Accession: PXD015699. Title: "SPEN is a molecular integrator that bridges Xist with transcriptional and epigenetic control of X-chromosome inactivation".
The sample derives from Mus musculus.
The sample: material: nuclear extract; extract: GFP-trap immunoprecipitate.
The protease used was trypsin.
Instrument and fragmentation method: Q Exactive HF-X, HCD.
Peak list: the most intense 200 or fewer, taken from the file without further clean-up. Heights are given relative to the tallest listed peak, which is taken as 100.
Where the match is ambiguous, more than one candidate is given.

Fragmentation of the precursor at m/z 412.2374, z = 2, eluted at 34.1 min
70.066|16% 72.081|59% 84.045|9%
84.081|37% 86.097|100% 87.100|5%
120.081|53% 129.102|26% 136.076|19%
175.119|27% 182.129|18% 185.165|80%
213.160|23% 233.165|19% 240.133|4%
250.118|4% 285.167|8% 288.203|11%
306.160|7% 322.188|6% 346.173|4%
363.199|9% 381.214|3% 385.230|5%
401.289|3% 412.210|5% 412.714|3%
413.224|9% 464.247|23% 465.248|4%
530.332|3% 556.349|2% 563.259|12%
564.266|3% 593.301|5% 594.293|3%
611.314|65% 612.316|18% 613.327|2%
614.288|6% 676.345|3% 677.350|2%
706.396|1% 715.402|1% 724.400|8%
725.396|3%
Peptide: VLFTSTR - near certain
PTMs: none
Chemical formula: C37H62N10O11
Calculated mass: 822.4600 Da
Matched intensity: 67%
Bonds covered: 5 of 6
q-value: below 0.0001
Source protein: Histone-lysine N-methyltransferase SETD1A (Setd1a, E9PYH6)
Residues: 140-146
Species: Mus musculus
Observed mass: 822.460 Da
Residues the ladder does not order: S5-T6
Matched peaks: 72.081 [V immonium], 86.097 [L/I immonium], 87.100 [L/I immonium 13C], 120.081 [F immonium], 175.119 [y1], 185.165 [a2], 213.160 [b2], 306.160 [y5 2+], 346.173 [y3-NH3], 363.199 [y3], 464.247 [y4], 465.248 [y4 13C], 593.301 [y5-H2O], 594.293 [y5-NH3], 611.314 [y5], 612.316 [y5 13C], 724.400 [y6]